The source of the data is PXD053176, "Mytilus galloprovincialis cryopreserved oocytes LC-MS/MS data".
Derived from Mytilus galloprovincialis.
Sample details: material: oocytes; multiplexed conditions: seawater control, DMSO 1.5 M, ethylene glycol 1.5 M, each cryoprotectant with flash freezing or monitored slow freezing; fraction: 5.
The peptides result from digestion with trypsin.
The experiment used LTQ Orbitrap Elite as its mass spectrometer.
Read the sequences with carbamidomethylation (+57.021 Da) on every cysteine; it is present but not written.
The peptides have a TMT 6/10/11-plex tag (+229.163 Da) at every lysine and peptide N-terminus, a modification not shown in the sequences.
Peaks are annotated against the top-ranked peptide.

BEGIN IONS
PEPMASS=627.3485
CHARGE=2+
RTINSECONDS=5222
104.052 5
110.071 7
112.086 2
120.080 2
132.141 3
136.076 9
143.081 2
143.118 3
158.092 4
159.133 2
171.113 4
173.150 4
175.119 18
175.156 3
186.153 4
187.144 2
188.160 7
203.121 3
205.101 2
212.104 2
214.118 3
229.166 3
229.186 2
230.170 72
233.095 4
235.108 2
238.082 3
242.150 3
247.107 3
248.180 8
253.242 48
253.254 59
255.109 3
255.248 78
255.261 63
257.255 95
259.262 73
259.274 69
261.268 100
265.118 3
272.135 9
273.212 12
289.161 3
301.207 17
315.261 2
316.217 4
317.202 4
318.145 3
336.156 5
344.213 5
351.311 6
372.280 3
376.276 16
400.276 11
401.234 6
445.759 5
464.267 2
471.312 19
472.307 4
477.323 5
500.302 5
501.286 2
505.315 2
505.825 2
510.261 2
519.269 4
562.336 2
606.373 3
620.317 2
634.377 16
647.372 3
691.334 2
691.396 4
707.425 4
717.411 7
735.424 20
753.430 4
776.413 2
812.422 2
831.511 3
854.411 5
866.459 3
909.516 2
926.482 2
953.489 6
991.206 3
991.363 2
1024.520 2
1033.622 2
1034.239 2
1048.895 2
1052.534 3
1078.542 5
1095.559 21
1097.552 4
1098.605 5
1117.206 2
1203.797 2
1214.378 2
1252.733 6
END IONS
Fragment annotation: imm M at 104.052; imm R-NH3 at 112.086; imm Y at 136.076; y1-NH3+ at 158.092; y1+ at 175.119; tag ion at 230.170; y2-NH3+ at 272.135; a1+ at 273.212; y2+ at 289.161; b1+ at 301.207; a2+ at 372.280; b2+ at 400.276; b3+ at 471.312; y4+ at 519.269; y5+ at 620.317; b4+ at 634.377; a5+ at 707.425; b5-H2O+ at 717.411; b5+ at 735.424; y7+ at 854.411; b6+ at 866.459; y8+ at 953.489
Candidate peptides:
#1 AVAYTMVNR, 99%
Calculated mass: 1252.6801 Da | Error: +1.9 ppm | Cleavages seen: 8 of 8 | Protein's organism: Mytilus galloprovincialis | Measured neutral mass: 1252.682 Da